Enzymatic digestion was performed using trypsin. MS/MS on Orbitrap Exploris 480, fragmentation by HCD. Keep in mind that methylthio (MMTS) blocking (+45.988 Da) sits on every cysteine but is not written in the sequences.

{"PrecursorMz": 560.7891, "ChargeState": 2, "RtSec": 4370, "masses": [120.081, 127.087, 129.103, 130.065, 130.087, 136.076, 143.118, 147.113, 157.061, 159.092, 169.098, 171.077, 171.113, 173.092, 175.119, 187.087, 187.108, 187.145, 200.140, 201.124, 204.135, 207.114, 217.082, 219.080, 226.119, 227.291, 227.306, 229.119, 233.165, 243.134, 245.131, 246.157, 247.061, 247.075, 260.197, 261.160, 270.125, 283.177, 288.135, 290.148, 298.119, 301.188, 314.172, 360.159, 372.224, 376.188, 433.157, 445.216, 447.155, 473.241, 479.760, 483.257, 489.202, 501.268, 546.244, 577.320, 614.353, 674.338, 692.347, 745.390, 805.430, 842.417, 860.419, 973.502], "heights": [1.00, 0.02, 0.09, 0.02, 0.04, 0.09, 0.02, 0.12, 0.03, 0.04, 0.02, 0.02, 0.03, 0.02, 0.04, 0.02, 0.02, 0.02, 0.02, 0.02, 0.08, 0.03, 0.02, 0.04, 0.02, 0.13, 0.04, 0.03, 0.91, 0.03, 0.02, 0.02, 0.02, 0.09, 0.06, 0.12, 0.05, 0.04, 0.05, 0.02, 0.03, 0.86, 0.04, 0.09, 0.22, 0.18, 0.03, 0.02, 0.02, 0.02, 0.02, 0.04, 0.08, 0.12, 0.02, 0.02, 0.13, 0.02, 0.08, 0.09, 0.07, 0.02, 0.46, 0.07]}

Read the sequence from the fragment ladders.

The 2+ precursor ion, m/z 560.7891, has neutral mass 1119.564 Da.

y series, C-terminal end first, starting from the mass of water plus a proton (19.018):
y1 147.113: +128.095 = K
y2 204.135: +57.022 = G
y3 301.188: +97.053 = P
y4 372.224: +71.036 = A
y5 501.268: +129.044 = E
y6 614.353: +113.085 = L/I
y7 745.390: +131.037 = M
y8 860.419: +115.029 = D
y9 973.502: +113.083 = L/I
From the last y ion to the intact peptide (MH+): 147.07 = F

b series, reading in from the N-terminus, initial value a proton (1.007):
b2 261.160: +260.153 = a mass that would fit F + L/I
b3 376.188: +115.028 = D

We match the spectrum to FIDMIEAPGK, calculated mass 1119.563 Da. Caveat: nothing in these steps tells L from I.

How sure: almost certain, 99%
Peaks accounted for: Imm-F = 120.081 | a2 = 233.165 | y3 = 301.188 | y8 = 860.419 | y4 = 372.224 | b3 = 376.188 | y6 = 614.353 | y1 = 147.113 | y5 = 501.268 | b2 = 261.160 | y1-H2O = 129.103 | y7 = 745.390 | DM internal = 247.075 | IDM internal = 360.159 | DMIE internal = 489.202 | y2 = 204.135 | y9 = 973.502 | y3-H2O = 283.177 | y1-NH3 = 130.087 | y5-H2O = 483.257 | DM-CO internal = 219.080 | IEA internal = 314.172 | ID internal = 229.119 | IE internal = 243.134 | y8-H2O = 842.417 | y2-NH3 = 187.108 | MI internal = 245.131 | ID-CO internal = 201.124 | APG internal = 226.119 | AP internal = 169.098 | IDMI internal = 473.241